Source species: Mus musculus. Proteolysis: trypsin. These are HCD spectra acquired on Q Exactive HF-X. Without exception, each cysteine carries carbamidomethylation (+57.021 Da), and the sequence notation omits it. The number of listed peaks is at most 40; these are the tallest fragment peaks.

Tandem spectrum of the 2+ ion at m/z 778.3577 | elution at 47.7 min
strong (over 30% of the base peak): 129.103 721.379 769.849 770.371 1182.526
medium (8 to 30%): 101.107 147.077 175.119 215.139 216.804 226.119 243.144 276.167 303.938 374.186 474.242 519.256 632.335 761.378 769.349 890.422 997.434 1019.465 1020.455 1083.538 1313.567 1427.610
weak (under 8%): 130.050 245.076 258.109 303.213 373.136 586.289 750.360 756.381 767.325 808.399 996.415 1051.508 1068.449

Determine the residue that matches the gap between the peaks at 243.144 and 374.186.
The separation is 131.042, consistent with methionine (M) at residue mass 131.040.

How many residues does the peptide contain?
The peptide has 12 residues.

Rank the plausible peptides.
KNMYEEEINETR
Posterior probability: 99%

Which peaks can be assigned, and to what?
prec-NH3++ 769.85; y9 1182.53; y11 1427.61; y8 1019.47; y10 1313.57; y2 276.17; y7 890.42; y6 761.38; y4 519.26; b2-NH3 226.12; y1 175.12; prec-H2O++ 769.35; y5 632.34; b3 374.19; b2 243.14; a1 101.11